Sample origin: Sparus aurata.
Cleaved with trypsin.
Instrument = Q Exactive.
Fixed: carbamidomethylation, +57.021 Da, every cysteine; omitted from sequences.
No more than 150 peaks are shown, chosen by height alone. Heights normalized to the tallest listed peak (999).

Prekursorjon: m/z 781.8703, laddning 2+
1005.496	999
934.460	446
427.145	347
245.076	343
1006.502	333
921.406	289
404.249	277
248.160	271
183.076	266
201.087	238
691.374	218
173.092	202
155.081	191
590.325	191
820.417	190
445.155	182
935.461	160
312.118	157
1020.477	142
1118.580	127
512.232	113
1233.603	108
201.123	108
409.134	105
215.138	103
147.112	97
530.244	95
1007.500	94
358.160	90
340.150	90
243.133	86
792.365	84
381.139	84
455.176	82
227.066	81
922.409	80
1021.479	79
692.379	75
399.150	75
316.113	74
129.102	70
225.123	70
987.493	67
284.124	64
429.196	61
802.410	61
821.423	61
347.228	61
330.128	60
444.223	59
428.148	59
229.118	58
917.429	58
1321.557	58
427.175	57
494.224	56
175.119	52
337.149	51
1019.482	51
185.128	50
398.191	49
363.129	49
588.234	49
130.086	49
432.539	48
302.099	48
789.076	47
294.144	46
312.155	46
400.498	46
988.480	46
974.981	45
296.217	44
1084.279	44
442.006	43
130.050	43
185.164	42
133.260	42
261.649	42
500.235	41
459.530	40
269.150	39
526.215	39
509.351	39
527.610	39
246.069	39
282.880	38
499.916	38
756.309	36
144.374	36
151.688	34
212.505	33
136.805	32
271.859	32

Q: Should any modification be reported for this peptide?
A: Nope.

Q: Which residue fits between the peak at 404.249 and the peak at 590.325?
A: A gap of 186.076 fits tryptophan (W), residue mass 186.079.

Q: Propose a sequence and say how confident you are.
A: EAEDIANETWGVTK
ID confidence: 0.99

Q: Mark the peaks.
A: 129.102 = y1-18, 130.086 = y1-17, 147.112 = y1, 173.092 = a2, 183.076 = b2-18, 185.128 = internal IA, 201.087 = b2, 201.123 = internal VT, 227.066 = internal ED-18, 229.118 = internal DI, 245.076 = internal ED, 248.160 = y2, 312.118 = b3-18, 316.113 = internal AED, 330.128 = b3, 347.228 = y3, 404.249 = y4, 427.145 = b4-18, 428.148 = b4-18 M+1, 429.196 = internal AEDI, 444.223 = internal TWGV, 445.155 = b4, 590.325 = y5, 691.374 = y6, 692.379 = y6 M+1, 802.410 = y7-18, 820.417 = y7, 821.423 = y7 M+1, 917.429 = y8-17, 934.460 = y8, 935.461 = y8 M+1, 987.493 = y9-18, 1005.496 = y9, 1006.502 = y9 M+1, 1007.500 = y9 M+2, 1118.580 = y10, 1233.603 = y11
Likely also present: ELDDAVESADVMNR, 2+, precursor 782.35. Ions: 175.119 = y1, 243.133 = b2, 358.160 = b3, 792.365 = y7, 921.406 = y8, 1020.477 = y9, 1321.557 = y12